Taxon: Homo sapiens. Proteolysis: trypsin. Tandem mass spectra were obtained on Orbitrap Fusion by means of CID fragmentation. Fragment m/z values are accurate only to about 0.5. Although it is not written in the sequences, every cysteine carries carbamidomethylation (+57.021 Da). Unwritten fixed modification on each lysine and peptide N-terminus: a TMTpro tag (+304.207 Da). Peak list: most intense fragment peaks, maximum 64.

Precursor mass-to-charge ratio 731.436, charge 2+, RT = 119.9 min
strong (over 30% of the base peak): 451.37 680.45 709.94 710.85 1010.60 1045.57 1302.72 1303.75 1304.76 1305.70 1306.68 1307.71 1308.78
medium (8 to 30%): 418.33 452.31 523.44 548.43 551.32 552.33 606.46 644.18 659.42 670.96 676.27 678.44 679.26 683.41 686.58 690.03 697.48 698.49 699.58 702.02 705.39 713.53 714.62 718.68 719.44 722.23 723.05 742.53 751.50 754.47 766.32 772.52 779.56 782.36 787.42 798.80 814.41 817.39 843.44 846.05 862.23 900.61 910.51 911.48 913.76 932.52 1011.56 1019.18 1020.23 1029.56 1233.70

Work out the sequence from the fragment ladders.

Precursor neutral mass is 1460.857 Da (m/z 731.436, charge state 2+).

Series: y; read from: C-terminus; start: water plus a proton (19.018):
y1 451.37: +432.35 = K(+304.21)
y2 552.33: +100.96 = T
y3 683.41: +131.08 = M
y4 782.36: +98.95 = V
y5 911.48: +129.12 = E
y6 1010.60: +99.12 = V
From: last y ion; to: whole peptide (MH+); difference: 451.26 = F with the terminal +304.21

We read the b series from the N-terminus, starting from a proton (1.007):
b1 452.31: +451.30 = F with the terminal +304.21
b2 551.32: +99.01 = V
b3 680.45: +129.13 = E
b4 779.56: +99.11 = V
b5 910.51: +130.95 = M
MH+ minus water minus the last b ion: 533.34 = possibly K(+304.21) + T (order not shown)

The match is FVEVMTK (calculated mass 1460.856 Da).

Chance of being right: 0.99
Explained peaks: 451.37 (y1), 452.31 (b1), 523.44 (a2), 551.32 (b2), 552.33 (y2), 680.45 (b3), 683.41 (y3), 751.50 (a4), 779.56 (b4), 782.36 (y4), 910.51 (b5), 911.48 (y5), 1010.60 (y6)